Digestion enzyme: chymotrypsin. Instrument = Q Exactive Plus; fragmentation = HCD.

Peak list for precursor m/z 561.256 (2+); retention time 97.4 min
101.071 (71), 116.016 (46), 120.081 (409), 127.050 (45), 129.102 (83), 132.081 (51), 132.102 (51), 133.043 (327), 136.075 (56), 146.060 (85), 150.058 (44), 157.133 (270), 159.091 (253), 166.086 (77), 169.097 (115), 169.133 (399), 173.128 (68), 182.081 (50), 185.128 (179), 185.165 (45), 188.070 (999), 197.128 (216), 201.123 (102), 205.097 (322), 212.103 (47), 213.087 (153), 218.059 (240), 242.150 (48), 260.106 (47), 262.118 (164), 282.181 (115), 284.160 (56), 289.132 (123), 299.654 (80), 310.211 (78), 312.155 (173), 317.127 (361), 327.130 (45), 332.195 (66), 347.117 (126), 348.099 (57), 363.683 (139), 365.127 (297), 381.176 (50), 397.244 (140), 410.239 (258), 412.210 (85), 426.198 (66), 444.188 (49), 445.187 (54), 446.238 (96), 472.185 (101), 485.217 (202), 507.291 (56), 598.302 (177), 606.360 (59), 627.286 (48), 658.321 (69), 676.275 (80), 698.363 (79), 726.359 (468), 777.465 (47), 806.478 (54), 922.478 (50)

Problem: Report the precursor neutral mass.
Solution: A neutral mass of 1120.497 Da follows from (m/z − 1.00728) × 2.

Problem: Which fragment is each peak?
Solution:
205.10 → y1 +W
365.13 → y2 +C[Carbamidomethyl]
676.28 → y5 +PDV
185.13 → b2 +AL
332.20 → b3 +F
446.24 → b4 +N
658.32 → b6 +PD
347.12 → y2-H2O
157.13 → a2
312.16 → int(PDV)
327.13 → int(NPD)
426.20 → int(NPDV)
472.19 → int(PDVC[Carbamidomethyl])
120.08 → imm(F)
133.04 → imm(C(cam))
159.09 → imm(W)

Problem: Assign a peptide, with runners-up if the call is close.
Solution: ALFNPDVC[Carbamidomethyl]W
Confidence: 99%

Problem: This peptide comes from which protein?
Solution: Cytochrome c oxidase subunit NDUFA4 (NDUFA4, O00483), residues 37 to 45.

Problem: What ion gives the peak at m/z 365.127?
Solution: m/z 365.127 corresponds to y2, i.e. the last 2 residues (CW), charge 1+.

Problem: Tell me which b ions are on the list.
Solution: b2, b3, b4 and b6.